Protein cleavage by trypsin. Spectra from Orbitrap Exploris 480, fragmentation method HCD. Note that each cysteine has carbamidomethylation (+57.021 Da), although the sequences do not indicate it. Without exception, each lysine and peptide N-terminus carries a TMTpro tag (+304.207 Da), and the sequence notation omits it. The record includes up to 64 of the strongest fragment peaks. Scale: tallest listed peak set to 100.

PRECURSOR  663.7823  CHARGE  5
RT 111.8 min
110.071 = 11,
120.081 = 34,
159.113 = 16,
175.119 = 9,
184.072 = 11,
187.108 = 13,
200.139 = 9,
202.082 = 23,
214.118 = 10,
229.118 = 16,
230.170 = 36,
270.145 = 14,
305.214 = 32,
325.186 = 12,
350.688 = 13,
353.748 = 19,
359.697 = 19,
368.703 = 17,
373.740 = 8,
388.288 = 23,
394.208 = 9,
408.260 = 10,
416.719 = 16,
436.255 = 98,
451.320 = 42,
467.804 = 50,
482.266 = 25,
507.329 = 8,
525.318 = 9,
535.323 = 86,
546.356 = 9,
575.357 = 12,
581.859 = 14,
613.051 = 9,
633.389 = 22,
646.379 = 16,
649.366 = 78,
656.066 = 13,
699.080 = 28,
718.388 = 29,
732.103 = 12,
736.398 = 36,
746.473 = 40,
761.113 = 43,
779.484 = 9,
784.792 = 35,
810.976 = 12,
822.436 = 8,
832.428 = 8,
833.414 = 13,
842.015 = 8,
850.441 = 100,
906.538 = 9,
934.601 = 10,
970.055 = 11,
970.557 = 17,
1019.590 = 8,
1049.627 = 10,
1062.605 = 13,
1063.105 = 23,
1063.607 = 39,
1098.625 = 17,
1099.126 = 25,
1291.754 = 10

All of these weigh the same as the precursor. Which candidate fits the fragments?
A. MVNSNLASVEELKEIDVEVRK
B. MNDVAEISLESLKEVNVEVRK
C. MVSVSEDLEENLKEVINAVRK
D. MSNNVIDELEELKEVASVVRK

Select A (MVNSNLASVEELKEIDVEVRK).

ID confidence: 0.99
What each peak is:
y(1)+: 451.32
y(3)++: 353.75
y(5)+: 934.60
y(5)++: 467.80
y(6)+: 1049.63
y(6)++: 525.32
y(7)++: 581.86
y(8)+: 1291.75
y(8)++: 646.38
y(9)+++: 575.36
y(10)+++: 613.05
y(11)+++: 656.07
y(12)+++: 699.08
y(13)+++: 732.10
y(14)+++: 761.11
y(15)+++: 784.79
b(1)+: 436.26
b(2)+: 535.32
b(3)+: 649.37
b(4)+: 736.40
b(5)+: 850.44
b(4)-H2O+: 718.39
b(5)-H2O+: 832.43
b(5)-NH3+: 833.41
a(1)+: 408.26
a(2)+: 507.33
int(SV-CO): 159.11
int(NS-H2O): 184.07
int(SV): 187.11
int(NS): 202.08
int(VN): 214.12
int(VE): 229.12
whole tag: 305.21